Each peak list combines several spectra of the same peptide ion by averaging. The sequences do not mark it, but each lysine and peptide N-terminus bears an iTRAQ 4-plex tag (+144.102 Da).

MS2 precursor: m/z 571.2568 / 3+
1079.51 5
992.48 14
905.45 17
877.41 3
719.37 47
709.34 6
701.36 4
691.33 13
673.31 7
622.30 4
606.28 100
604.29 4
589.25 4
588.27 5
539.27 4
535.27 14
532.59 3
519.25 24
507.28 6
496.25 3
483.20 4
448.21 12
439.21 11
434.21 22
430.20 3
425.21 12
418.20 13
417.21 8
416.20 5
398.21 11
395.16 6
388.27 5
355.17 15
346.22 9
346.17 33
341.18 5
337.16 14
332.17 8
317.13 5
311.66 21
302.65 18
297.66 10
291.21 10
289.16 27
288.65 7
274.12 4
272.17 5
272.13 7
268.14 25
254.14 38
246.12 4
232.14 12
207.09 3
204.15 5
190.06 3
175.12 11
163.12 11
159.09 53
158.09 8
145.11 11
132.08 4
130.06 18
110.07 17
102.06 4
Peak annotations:
175.12,y1
232.14,y2
289.16,y3
418.20,y4
519.25,y5
606.28,y6
719.37,y7
905.45,y8
992.48,y9
1079.51,y10
317.13,b4++
158.09,y1-NH3
272.13,y3-NH3
588.27,y6-H2O
589.25,y6-NH3
701.36,y7-H2O
398.21,b3-H3PO4
535.27,b4-H3PO4
268.14,b4-H3PO4++
622.30,b5-H3PO4
311.66,b5-H3PO4++
709.34,b6-H3PO4
355.17,b6-H3PO4++
395.16,b6-H2O++
448.21,b7-H3PO4++
246.12,int. SW-CO
274.12,int. SW
102.06,imm. E
110.07,imm. H
159.09,imm. W
145.11,tag ion
Likeliest peptide: S[Phospho]PSHSSWLSTEGGR
How sure: medium
Lower-ranked matches: SPS[Phospho]HSSWLSTEGGR (very low)
These differ only in where the modification sits.

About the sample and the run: Organism of origin: Mus musculus. Ions fragmented via HCD.